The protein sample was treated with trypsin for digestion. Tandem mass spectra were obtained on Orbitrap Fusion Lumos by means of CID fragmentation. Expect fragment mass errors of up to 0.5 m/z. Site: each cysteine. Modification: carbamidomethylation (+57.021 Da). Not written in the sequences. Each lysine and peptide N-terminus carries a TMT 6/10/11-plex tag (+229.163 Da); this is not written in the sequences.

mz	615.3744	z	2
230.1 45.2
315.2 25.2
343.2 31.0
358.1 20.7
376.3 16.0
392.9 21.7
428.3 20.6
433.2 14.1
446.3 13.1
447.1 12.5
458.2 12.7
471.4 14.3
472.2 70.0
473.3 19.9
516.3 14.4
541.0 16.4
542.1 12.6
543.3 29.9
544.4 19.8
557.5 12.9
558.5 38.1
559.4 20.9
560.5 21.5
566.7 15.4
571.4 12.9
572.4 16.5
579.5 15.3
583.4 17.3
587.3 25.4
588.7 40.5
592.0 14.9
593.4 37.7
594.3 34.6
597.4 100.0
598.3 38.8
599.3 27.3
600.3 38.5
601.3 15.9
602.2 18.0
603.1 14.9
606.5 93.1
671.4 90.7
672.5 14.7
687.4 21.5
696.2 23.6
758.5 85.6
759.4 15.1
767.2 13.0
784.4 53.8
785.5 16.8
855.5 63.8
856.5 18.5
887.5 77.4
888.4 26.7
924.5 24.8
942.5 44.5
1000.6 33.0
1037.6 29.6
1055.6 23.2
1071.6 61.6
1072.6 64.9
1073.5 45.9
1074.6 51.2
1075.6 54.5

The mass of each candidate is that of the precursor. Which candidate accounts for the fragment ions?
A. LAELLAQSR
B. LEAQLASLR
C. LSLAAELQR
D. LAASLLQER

Option: B; peptide: LEAQLASLR. How many b and y ions does each candidate match? 5 for A, 13 for B, 5 for C and 4 for D.

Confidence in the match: 0.99
Marked peaks: 315.2 is a1, 343.2 is b1, 446.3 is y4, 472.2 is b2, 473.3 is b2 iso1, 543.3 is b3, 606.5 is prec-H2O++, 671.4 is b4, 672.5 is b4 iso1, 687.4 is y6, 758.5 is y7, 759.4 is y7 iso1, 784.4 is b5, 785.5 is b5 iso1, 855.5 is b6, 856.5 is b6 iso1, 887.5 is y8, 888.4 is y8 iso1, 924.5 is b7-H2O, 942.5 is b7, 1037.6 is b8-H2O, 1055.6 is b8